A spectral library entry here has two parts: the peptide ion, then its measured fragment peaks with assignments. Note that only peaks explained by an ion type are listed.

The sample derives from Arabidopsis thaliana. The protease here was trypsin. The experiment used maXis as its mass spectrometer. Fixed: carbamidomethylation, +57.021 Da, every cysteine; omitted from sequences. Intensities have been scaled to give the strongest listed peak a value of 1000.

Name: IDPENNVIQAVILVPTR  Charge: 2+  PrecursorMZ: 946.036
[
mz=373.219 int=912 = y3
mz=455.190 int=61 = PENN internal
mz=472.287 int=304 = y4
mz=554.259 int=152 = PENNV internal
mz=569.253 int=55 = b5
mz=585.372 int=230 = y5
mz=666.272 int=69 = b6-NH3
mz=683.298 int=78 = b6
mz=698.455 int=321 = y6
mz=765.338 int=89 = b7-NH3
mz=782.369 int=282 = b7
mz=797.521 int=144 = y7
mz=823.467 int=83 = y15-NH3^2
mz=831.982 int=1000 = y15^2
mz=868.562 int=186 = y8
mz=878.433 int=58 = b8-NH3
mz=889.489 int=39 = y16^2
mz=895.451 int=118 = b8
mz=937.524 int=87 = p-NH3^2
mz=996.620 int=329 = y9
mz=1023.515 int=62 = b9
mz=1094.548 int=80 = b10
mz=1109.705 int=488 = y10
mz=1193.615 int=146 = b11
mz=1208.766 int=116 = y11
mz=1306.700 int=119 = b12
mz=1322.812 int=78 = y12
mz=1419.787 int=139 = b13
mz=1436.849 int=49 = y13
mz=1518.853 int=208 = b14
]
Conf.: very strong, 99%